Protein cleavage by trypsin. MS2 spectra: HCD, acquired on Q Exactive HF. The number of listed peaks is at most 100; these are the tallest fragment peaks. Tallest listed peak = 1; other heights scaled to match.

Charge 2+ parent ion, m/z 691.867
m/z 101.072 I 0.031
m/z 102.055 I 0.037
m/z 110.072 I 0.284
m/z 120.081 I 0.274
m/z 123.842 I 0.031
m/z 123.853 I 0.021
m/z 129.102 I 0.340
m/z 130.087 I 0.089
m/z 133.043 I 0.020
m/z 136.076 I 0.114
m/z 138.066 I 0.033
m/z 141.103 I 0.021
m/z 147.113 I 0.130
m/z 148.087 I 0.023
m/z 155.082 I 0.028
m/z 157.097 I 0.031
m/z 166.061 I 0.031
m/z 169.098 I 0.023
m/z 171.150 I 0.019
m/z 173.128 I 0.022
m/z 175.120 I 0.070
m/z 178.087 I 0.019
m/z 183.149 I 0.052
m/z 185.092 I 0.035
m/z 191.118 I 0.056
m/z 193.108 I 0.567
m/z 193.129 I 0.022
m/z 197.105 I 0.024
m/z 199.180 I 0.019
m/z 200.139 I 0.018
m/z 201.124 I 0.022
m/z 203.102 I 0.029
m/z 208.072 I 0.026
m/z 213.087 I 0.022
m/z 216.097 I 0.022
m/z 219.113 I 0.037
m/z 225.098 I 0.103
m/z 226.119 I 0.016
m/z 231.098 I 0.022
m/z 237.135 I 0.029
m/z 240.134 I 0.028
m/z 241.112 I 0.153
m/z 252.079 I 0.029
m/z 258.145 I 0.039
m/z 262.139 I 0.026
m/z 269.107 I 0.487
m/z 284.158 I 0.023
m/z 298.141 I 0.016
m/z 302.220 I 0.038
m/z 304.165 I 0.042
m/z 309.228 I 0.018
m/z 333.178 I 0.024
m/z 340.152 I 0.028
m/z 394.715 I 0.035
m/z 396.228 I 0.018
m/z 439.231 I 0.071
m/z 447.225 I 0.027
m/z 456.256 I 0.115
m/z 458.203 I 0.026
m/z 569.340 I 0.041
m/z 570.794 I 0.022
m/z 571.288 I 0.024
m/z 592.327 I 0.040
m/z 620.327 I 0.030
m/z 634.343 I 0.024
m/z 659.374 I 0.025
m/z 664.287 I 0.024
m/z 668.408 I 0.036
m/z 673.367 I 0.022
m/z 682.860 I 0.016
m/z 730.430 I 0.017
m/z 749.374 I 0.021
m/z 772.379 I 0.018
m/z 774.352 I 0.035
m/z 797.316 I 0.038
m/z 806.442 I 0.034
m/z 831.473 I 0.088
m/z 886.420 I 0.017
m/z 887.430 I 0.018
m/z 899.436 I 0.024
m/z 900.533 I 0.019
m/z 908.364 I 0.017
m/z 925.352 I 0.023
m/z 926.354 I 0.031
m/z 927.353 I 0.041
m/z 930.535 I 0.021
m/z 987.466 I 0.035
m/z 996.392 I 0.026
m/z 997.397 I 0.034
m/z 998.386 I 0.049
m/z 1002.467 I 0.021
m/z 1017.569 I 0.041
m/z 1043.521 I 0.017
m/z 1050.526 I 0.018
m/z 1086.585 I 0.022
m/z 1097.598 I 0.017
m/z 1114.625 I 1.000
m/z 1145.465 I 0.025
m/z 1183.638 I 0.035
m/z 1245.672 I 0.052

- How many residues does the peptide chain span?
  Length: 12 residues.

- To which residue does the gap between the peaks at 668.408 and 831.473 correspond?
  Delta = 163.065; match: tyrosine (Y) (residue mass 163.063).

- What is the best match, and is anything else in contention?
  #1 HMPSVYVLPPSR [99%]

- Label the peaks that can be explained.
  m/z 110.072: imm. H
m/z 136.076: imm. Y
m/z 157.097: internal-PS-CO
m/z 175.120: y1
m/z 185.092: internal-PS
m/z 241.112: a2
m/z 269.107: b2
m/z 284.158: internal-PSV
m/z 439.231: y4-NH3
m/z 447.225: internal-PSVY
m/z 456.256: y4
m/z 569.340: y5
m/z 659.374: internal-PSVYVL
m/z 668.408: y6
m/z 682.860: parent-H2O^2
m/z 831.473: y7
m/z 930.535: y8
m/z 1017.569: y9
m/z 1097.598: y10-NH3
m/z 1114.625: y10
m/z 1245.672: y11

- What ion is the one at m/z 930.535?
  m/z 930.535 corresponds to y8, i.e. the last 8 residues (VYVLPPSR), charge 1+.

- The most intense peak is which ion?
  Peak at m/z 1114.625, assigned y10: the last 10 residues (PSVYVLPPSR), charge 1+.